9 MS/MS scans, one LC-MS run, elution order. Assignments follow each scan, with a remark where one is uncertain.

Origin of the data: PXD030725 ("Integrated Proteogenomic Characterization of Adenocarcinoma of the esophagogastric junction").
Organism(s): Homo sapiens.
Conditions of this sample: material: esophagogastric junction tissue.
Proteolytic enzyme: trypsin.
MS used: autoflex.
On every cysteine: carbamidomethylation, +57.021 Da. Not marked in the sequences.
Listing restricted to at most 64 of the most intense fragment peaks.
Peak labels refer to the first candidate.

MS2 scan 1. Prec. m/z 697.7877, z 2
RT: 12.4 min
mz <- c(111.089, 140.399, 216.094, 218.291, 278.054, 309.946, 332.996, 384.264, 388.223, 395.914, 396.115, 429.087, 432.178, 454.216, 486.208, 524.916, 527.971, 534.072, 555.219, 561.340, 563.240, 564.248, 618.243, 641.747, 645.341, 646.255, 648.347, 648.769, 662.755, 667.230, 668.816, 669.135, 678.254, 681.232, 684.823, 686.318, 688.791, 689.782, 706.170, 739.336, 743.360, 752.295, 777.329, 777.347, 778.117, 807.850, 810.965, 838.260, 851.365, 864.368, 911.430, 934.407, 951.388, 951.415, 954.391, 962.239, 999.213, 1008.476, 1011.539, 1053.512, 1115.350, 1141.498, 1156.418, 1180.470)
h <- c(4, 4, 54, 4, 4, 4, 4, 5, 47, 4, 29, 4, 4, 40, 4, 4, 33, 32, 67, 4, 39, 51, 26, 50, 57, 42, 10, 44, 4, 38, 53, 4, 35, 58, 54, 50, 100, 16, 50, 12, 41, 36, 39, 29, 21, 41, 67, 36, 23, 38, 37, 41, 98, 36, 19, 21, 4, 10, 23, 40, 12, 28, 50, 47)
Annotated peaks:
216.094  b2
563.240  y4
618.243  b6
678.254  y5
688.791  precursor-H2O²⁺
777.329  y6
864.368  y7
951.415  y8
Match: SQNNSSVDPCMR
Assignment confidence: strong, 90%
Other possibilities: none
Chemical formula: C52H87N19O22S2

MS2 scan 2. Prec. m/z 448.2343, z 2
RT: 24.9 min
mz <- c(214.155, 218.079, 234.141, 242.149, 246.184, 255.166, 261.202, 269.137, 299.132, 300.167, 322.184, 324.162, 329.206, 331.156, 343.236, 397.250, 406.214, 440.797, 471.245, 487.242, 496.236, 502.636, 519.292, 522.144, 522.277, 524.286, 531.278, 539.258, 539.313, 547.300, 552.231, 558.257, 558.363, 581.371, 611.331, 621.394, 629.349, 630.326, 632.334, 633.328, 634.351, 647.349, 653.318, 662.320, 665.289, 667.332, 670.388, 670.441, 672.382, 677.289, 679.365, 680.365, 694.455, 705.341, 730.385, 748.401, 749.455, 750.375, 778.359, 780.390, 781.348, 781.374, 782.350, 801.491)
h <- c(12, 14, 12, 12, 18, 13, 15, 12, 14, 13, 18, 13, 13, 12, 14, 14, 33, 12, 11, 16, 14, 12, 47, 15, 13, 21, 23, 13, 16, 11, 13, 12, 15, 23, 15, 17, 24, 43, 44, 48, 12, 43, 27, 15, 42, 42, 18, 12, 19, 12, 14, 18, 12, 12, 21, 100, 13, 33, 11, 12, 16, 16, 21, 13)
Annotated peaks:
246.184  y2
406.214  y3
519.292  y4
630.326  y5-NH3
647.349  y5
730.385  y6-H2O
748.401  y6
Match: FTQLCVK
Assignment confidence: very strong, 98%
Other possibilities: none
Chemical formula: C40H66N10O11S

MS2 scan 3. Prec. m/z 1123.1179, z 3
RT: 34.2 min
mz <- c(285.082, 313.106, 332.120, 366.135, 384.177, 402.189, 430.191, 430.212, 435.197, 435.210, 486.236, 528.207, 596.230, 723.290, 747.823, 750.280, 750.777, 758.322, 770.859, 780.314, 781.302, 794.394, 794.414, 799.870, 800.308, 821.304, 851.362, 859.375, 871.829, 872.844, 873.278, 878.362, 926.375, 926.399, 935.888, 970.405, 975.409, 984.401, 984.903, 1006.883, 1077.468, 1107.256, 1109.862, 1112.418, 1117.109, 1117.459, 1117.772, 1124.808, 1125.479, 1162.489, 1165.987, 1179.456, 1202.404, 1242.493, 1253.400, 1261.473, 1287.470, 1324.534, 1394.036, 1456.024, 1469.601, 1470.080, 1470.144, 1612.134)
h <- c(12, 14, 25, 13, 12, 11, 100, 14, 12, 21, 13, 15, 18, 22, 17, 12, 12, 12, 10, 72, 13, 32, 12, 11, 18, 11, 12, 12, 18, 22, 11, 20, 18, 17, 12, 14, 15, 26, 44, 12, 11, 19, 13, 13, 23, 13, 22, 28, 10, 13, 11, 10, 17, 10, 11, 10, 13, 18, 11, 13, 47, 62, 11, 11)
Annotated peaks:
430.191  b4
435.197  y3
723.290  y5
750.280  y13²⁺
750.777  y13²⁺ iso1
780.314  y6
794.414  b8
851.362  y7
935.888  y17²⁺
975.409  y18-H2O²⁺
984.401  y18²⁺
984.903  y18²⁺ iso1
1117.109  precursor-H2O³⁺
1117.459  precursor-NH3³⁺
1125.479  b11
1179.456  y10-H2O
1287.470  y23²⁺
1469.601  y27²⁺
Match: DSQVPGPIGCNCDPQGSVSSQCDAAGQCQCK
Assignment confidence: strong, 90%
Other possibilities: none
Chemical formula: C129H207N43O53S5 | Protein: Basement membrane-specific heparan sulfate proteoglycan core protein (HSPG2, P98160) | Residues: 1266-1296 | Species: Homo sapiens

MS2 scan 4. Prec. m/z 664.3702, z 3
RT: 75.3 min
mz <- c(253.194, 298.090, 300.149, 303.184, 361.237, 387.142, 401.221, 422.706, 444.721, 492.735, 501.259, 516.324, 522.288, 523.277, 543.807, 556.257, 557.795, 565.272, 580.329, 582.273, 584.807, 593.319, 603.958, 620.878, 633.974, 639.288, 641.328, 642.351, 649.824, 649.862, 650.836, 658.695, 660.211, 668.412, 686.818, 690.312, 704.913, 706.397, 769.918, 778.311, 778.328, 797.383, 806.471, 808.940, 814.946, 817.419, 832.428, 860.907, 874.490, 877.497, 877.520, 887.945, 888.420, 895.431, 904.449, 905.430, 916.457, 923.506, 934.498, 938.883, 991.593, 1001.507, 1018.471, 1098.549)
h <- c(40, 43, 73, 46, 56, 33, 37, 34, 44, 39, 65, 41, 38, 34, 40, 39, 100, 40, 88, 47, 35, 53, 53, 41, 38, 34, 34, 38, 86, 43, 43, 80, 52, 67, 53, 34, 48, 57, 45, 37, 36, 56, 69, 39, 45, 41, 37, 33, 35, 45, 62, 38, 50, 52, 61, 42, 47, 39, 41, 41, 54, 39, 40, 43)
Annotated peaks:
444.721  b8²⁺
501.259  b9²⁺
557.795  b10²⁺
584.807  b11-NH3²⁺
593.319  b11²⁺
620.878  y11²⁺
649.862  b12²⁺
658.695  precursor-NH3³⁺
668.412  y12-H2O²⁺
706.397  b13²⁺
806.471  y7
814.946  b15-NH3²⁺
874.490  y16²⁺
877.520  y8
888.420  b8
923.506  y17-NH3²⁺
1001.507  b9
Match: KDDAHALHLLALLFSAQK
Assignment confidence: strong, 90%
Other possibilities: none
Chemical formula: C91H147N25O25 | Protein: Tetratricopeptide repeat protein 7A (TTC7A, Q9ULT0) | Residues: 563-580 | Species: Homo sapiens

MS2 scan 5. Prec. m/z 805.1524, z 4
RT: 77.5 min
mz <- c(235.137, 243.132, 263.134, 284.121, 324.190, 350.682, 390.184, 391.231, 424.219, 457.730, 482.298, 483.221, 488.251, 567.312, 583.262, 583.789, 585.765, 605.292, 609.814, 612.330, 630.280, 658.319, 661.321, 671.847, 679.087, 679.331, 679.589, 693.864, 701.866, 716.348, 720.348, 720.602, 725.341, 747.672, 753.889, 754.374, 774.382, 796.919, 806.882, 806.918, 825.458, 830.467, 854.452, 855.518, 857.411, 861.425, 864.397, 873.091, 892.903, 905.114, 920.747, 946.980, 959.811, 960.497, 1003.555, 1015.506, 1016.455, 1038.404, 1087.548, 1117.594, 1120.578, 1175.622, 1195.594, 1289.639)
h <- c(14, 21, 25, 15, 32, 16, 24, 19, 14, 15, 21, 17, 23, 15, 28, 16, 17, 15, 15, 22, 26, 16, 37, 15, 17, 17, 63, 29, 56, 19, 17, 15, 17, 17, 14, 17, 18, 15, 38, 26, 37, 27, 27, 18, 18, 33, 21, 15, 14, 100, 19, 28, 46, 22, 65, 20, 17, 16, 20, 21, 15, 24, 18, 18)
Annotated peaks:
243.132  b2
324.190  b3-H2O
716.348  b6
753.889  y12²⁺
825.458  y6
905.114  y22³⁺
946.980  y15²⁺
1015.506  y16²⁺
1087.548  b9
Match: EIVYPNIEETHWLSNLESTHWLEHIK
Assignment confidence: strong, 90%
Other possibilities: none
Chemical formula: C148H217N37O44 | Protein: Phosphatidylinositol-3,5-bisphosphate 3-phosphatase MTMR2 (MTMR2, Q13614) | Residues: 368-393 | Species: Homo sapiens

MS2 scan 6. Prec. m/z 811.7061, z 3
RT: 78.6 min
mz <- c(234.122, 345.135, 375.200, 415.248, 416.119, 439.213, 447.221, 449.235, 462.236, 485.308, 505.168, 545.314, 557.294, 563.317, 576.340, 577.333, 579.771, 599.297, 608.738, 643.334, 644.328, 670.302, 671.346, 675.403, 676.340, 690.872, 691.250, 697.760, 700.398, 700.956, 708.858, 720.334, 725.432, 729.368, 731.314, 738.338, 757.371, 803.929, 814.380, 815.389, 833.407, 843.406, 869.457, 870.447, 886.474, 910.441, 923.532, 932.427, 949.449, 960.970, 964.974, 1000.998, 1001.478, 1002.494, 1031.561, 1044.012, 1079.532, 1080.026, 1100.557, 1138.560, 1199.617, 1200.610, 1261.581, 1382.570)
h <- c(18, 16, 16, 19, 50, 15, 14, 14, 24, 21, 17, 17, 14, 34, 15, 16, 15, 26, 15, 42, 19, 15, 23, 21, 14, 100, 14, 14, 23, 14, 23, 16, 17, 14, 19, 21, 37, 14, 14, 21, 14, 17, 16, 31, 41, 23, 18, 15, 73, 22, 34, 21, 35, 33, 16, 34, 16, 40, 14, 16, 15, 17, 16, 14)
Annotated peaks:
416.119  b4-H2O
462.236  y3
505.168  b5
599.297  y4
757.371  y6
815.389  y14²⁺
870.447  y7
964.974  y17²⁺
1001.478  y8
1044.012  y19²⁺
1079.532  y20²⁺
1080.026  y20²⁺ iso1
1100.557  y9
1199.617  y10
1200.610  y10 iso1
Match: DCASAGELVDSEVVMLSAHWEK
Assignment confidence: very strong, 99%
Other possibilities: none
Chemical formula: C103H161N27O37S2 | Protein: Dysbindin (DTNBP1, Q96EV8) | Residues: 68-89 | Species: Homo sapiens
Another precursor seems to contribute: NFLDTFWTNPQIK (2+, m/z 812.42): b3 375.200, y4 485.308, y6 700.398, y7 886.474

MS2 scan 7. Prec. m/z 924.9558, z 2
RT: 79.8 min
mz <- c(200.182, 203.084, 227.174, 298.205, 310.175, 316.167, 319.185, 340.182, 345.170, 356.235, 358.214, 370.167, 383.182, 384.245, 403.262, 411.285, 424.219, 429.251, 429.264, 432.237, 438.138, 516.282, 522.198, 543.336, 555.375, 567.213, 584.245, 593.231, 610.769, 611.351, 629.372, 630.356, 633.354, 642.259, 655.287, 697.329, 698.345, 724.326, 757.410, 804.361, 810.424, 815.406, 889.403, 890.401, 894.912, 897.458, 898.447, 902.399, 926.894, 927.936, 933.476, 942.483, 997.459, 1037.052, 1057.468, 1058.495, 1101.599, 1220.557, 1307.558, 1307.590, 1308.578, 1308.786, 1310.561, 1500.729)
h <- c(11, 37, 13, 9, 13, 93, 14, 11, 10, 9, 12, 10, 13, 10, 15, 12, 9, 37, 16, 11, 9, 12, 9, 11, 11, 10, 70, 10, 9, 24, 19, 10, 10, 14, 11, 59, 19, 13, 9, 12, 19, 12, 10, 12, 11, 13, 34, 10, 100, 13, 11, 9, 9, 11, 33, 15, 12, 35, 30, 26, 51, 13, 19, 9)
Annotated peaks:
203.084  b2
227.174  IL internal
310.175  y2
316.167  b3
424.219  y3
429.251  b4
567.213  y4-NH3
584.245  y4
610.769  y9²⁺
611.351  b6-H2O
629.372  b6
697.329  y5
810.424  y6
815.406  y13-NH3²⁺
897.458  y7
1057.468  y8
1220.557  y9
1307.590  y10
Match: MAILLSYCSILCNYK
Assignment confidence: very strong, 99%
Other possibilities: none
Chemical formula: C82H133N19O23S3 | Protein: Androgen-induced gene 1 protein (AIG1, Q9NVV5) | Residues: 11-25 | Species: Homo sapiens

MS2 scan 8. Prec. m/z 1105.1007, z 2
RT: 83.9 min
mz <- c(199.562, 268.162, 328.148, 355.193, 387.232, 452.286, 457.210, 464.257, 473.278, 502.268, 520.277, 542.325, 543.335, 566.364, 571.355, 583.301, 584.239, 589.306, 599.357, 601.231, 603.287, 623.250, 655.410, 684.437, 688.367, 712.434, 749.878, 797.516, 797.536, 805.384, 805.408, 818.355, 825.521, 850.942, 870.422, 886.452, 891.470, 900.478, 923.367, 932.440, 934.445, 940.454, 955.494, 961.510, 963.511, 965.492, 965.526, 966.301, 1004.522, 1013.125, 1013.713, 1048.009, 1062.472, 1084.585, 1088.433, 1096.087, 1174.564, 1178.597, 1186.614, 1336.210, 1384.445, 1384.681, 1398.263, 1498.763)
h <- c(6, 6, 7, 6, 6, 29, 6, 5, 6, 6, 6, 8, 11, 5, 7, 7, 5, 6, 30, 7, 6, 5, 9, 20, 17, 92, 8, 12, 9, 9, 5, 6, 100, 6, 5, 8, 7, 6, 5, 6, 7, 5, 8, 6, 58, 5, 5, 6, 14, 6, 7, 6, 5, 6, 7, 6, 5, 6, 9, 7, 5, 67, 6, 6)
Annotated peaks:
452.286  b4-NH3
684.437  a6
712.434  b6
825.521  b7
1096.087  precursor-H2O²⁺
1384.681  y12
Match: KLNIKDLLSQMHHYNAGVK
Assignment confidence: weak, 60%
Other possibilities: none

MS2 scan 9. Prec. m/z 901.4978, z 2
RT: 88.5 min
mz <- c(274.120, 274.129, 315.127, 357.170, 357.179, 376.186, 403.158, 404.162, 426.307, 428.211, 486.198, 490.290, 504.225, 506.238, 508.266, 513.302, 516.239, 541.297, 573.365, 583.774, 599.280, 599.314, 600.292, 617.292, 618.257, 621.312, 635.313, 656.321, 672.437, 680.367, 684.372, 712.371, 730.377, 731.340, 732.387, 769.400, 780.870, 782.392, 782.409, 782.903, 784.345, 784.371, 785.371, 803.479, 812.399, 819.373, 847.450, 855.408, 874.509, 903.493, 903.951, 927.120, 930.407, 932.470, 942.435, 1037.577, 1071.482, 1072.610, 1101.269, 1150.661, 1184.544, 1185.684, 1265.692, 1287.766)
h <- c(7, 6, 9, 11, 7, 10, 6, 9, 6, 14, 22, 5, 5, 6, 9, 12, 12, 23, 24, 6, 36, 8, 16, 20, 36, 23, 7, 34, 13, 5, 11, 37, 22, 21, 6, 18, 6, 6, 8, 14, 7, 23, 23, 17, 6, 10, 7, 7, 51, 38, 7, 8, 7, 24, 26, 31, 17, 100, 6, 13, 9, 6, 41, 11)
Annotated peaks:
274.120  b2
403.158  b3
428.211  AIEN internal
516.239  b4
599.280  b5-H2O
617.292  b5
712.371  b6-H2O
730.377  b6
1072.610  y9
1185.684  y10
Match: LCELTIPLAIENFLR
Assignment confidence: strong, 90%
Other possibilities: none
Chemical formula: C82H136N20O23S | Protein: Glutathione S-transferase C-terminal domain-containing protein (GSTCD, Q8NEC7) | Residues: 149-163 | Species: Homo sapiens